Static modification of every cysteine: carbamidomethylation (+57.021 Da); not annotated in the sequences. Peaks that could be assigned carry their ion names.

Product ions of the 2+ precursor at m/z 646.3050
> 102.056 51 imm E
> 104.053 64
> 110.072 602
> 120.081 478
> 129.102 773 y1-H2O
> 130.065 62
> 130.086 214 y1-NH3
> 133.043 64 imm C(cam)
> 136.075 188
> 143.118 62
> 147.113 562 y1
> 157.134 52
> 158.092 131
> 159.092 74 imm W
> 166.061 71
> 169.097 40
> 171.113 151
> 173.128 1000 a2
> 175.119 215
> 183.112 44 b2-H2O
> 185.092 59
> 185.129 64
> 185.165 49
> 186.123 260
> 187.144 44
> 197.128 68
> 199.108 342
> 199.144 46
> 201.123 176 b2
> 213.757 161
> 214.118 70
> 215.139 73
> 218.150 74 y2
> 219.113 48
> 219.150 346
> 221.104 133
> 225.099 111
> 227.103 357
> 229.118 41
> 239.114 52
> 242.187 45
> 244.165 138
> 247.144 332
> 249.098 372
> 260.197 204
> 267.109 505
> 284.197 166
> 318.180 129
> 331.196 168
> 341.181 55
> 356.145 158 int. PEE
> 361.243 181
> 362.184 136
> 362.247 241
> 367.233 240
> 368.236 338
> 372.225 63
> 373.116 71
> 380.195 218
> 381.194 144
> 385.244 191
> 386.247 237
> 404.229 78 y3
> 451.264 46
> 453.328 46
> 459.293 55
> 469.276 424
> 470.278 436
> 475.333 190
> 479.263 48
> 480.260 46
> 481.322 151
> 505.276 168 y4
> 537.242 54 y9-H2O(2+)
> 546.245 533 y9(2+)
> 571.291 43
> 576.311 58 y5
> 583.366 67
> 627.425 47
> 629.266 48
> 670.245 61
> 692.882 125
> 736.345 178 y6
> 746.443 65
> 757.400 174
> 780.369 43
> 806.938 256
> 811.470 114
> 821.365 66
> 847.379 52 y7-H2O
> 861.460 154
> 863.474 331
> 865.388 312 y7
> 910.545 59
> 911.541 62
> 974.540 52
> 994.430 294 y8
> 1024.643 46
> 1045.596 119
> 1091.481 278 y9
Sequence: SLPEECATWAK
Reliability: confident, 99%
Modified residues: only the fixed ones | Chemical formula: C56H86N14O19S | Monoisotopic mass: 1290.5914 Da | Explained intensity: 30% | Bonds covered: 9 of 10 | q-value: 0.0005 | Source protein: EF-hand domain-containing protein (DPMN_034142, A0A9D4M6Z6) | Location: 219-229 | Organism: Dreissena polymorpha
Probably co-isolated: EHIVVELPPGAK (2+, m/z 644.87): b2 267.109, y4 372.225, b3 380.195, y5 469.276, b4 479.263

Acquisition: The sample analysed here came from Dreissena polymorpha. Digestion enzyme: trypsin. Spectra from Q Exactive HF.